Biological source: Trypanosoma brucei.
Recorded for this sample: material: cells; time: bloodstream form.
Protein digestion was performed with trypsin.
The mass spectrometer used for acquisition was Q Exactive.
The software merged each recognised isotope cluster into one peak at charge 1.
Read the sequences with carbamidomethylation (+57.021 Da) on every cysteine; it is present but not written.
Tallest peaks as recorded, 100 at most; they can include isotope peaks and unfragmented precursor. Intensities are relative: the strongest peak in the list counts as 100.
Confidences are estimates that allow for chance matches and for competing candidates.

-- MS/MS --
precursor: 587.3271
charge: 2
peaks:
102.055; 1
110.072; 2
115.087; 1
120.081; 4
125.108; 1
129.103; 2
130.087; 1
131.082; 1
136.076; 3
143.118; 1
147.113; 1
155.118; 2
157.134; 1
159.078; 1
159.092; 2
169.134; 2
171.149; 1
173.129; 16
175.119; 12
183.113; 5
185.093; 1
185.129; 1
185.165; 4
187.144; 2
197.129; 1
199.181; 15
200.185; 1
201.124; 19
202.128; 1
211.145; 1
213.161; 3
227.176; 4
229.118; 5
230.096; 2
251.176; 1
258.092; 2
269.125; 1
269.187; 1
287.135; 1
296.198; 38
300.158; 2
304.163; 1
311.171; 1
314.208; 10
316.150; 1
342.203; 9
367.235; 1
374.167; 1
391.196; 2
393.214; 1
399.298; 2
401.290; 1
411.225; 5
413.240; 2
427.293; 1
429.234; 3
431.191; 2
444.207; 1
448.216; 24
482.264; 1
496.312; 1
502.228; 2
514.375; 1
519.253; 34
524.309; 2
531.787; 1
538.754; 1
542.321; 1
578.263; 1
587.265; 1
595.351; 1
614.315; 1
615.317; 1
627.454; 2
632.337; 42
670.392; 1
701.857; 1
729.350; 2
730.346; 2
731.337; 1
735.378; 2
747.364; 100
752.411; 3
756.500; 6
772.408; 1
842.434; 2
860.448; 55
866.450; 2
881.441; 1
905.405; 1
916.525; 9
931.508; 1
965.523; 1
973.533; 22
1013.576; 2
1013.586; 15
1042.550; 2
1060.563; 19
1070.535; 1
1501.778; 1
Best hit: LSLIDLAGSER
Assignment confidence: 0.99
Other possibilities: none
PTMs: none
Calculated monoisotopic mass: 1172.6401 Da
Explained intensity: 81%
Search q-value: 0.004
Taxon: Trypanosoma brucei
Measured neutral mass: 1172.640 Da
Order not fixed by the main ion series: none
Matched peaks:
175.12: y1+
304.16: y2+
391.20: y3+
448.22: y4+
519.25: y5+
632.34: y6+
747.36: y7+
860.45: y8+
973.53: y9+
1060.56: y10+
201.12: b2+
314.21: b3+
427.29: b4+
542.32: b5+
287.14: y2-NH3+
374.17: y3-NH3+
431.19: y4-NH3+
502.23: y5-NH3+
615.32: y6-NH3+
729.35: y7-H2O+
730.35: y7-NH3+
842.43: y8-H2O+
1042.55: y10-H2O+
183.11: b2-H2O+
296.20: b3-H2O+
524.31: b5-H2O+
173.13: a2+
399.30: a4+
157.13: internal LA-CO
185.13: internal LA
199.18: internal LI-CO
227.18: internal LI
229.12: internal ID
300.16: internal DLA
342.20: internal LID
413.24: internal IDLA
429.23: internal SLID
102.06: immonium E
200.19: internal LI-CO isotope
202.13: b2+ isotope